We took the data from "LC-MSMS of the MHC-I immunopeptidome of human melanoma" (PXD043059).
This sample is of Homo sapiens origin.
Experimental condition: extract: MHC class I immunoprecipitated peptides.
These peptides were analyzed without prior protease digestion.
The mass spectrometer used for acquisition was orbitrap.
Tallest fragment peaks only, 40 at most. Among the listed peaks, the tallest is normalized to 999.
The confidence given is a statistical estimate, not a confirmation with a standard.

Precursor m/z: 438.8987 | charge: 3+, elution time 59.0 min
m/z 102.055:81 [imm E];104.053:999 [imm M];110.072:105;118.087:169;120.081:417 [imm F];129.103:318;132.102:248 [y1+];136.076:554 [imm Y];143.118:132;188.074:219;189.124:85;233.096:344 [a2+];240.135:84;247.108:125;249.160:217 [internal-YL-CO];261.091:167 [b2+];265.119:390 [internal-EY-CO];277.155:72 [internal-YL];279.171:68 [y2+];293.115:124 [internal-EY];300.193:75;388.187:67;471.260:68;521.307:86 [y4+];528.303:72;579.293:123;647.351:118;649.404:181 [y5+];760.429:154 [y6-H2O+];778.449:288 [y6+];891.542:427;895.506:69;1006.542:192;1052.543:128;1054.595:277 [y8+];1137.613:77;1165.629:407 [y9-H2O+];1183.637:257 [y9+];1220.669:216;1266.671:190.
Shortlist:
1) MEYLEKKNFI, probability 99%
Modified residues: none; Formula: C61H95N13O17S; Monoisotopic mass: 1313.6690 Da; Error: +4.0 ppm; Observed mass: 1313.674 Da; Order not shown by the fragments: Y3-L4, K7-N8